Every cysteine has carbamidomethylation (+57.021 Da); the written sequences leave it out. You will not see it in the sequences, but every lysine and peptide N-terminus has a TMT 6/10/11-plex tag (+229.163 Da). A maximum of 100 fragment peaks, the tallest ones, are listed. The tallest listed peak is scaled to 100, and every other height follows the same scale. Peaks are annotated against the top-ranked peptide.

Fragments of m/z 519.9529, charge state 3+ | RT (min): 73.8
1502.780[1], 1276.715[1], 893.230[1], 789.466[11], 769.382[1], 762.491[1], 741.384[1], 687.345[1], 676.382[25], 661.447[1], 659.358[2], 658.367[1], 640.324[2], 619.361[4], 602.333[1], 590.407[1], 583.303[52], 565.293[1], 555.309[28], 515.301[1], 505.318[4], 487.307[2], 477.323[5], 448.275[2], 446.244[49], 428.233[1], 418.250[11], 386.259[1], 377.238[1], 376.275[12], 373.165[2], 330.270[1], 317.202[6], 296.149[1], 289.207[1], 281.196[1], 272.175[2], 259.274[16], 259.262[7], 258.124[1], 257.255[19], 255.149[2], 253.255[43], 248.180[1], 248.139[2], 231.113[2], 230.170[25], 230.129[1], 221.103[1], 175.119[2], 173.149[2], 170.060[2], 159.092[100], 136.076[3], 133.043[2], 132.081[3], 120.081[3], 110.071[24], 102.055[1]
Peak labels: 376.275 [y1 +K], 505.318 [y2 +E], 619.361 [y3 +N], 676.382 [y4 +G], 789.466 [y5 +L], 317.202 [b1 +S], 446.244 [b2 +E], 583.303 [b3 +H], 769.382 [b4 +W], 487.307 [y2-H2O], 602.333 [y3-NH3], 658.367 [y4-H2O], 659.358 [y4-NH3], 428.233 [b2-H2O], 565.293 [b3-H2O], 289.207 [a1], 418.250 [a2], 555.309 [a3], 741.384 [a4], 102.055 [imm(E)], 110.071 [imm(H)], 159.092 [imm(W)], 230.170 [tag ion]
Sequence: SEHWLGNEK, very high, 99%
Modified residues: only the fixed ones; Molecular formula: C64[13C]8H110N16[15N]2O20; Theoretical neutral mass: 1556.8353 Da; Error: +1.0 ppm; Bonds covered: 8 of 8; Organism: Mytilus galloprovincialis; Neutral mass: 1556.837 Da; Order not fixed by the main ion series: none

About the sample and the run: Source species: Mytilus galloprovincialis. Conditions of this sample: run type: fraction series; material: hemocytes; tmt mix: 5 control and 5 Vibrio splendidus infected pools; fraction: high pH fraction 5. Proteins were subjected to digestion with trypsin. MS instrument: LTQ Orbitrap Elite.